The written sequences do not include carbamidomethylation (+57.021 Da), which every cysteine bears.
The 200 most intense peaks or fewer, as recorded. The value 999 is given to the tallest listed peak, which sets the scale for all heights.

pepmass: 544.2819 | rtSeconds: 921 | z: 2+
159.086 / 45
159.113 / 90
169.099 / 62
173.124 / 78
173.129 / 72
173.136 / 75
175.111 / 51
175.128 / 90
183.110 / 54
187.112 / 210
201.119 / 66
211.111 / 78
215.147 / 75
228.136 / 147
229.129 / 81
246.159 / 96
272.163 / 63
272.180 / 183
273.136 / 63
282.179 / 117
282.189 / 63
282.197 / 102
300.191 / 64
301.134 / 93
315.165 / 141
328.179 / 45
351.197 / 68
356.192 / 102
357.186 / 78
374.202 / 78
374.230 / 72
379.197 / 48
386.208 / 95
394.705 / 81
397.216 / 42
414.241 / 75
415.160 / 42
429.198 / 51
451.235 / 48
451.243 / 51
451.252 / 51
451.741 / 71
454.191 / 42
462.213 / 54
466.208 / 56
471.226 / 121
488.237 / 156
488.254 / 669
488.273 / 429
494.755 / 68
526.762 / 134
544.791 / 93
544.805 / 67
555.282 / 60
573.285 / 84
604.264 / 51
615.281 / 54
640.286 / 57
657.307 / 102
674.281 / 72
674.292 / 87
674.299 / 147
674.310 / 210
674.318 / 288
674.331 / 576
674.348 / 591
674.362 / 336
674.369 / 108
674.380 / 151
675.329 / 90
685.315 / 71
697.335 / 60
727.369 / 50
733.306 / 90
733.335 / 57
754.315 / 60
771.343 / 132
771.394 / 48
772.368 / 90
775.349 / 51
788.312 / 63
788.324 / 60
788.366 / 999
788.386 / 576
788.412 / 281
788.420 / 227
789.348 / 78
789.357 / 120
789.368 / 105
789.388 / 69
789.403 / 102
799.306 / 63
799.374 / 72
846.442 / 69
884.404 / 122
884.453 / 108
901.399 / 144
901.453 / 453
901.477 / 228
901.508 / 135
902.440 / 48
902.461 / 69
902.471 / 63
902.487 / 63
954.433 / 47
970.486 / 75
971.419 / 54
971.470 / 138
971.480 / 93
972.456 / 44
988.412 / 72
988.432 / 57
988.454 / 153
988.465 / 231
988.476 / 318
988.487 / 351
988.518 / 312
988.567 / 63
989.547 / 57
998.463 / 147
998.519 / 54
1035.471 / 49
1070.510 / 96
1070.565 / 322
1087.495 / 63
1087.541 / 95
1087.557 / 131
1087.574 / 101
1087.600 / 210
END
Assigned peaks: y2 +AR at 246.16, y3 +Q at 374.20, y4 +N at 488.25, y5 +W at 674.33, y6 +N at 788.39, y6++ at 394.71, y7 +L at 901.45, y7++ at 451.24, y8 +S at 988.49, y8++ at 494.76, b2 +VS at 187.11, b3 +L at 300.19, b4 +N at 414.24, y2-NH3 at 229.13, y3-NH3 at 357.19, y4-NH3 at 471.23, y5-NH3 at 657.31, y6-NH3 at 771.34, y7-NH3 at 884.45, y8-H2O at 970.49, y8-NH3 at 971.47, b2-H2O at 169.10, b3-H2O at 282.18, b4-NH3 at 397.22, b6-NH3 at 697.34, a2 at 159.11, prec at 1087.57, internal-SLN at 315.17
Hits:
  VSLNWNQAR (prob. 99%)
Chemical formula: C47H74N16O14
Theoretical neutral mass: 1086.5570 Da
Precursor error: -7.2 ppm
Intensity explained: 29%
Bonds covered: 7 of 8
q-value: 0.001
Source protein: C-type lectin (C7M84_010808, A0A423T3D3)
Taxon: Penaeus vannamei
Order taken from the database: A8-R9

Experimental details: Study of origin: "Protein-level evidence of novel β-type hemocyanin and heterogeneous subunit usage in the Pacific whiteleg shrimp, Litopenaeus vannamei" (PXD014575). The sample was sourced from Penaeus vannamei. The study asks whether hemocyanin isoforms predicted from the genome of the Pacific whiteleg shrimp, including a β-type subunit, are present as proteins, and how they are arranged in hexamer and dodecamer oligomers. Hemocyanin oligomer fractions from shrimp hemolymph were separated by size-exclusion HPLC, and each fraction was analysed by LC-MS/MS to identify its subunit isoforms. Experimental condition: material: hemolymph. Digestion was done with trypsin. Spectra were acquired on TripleTOF 5600.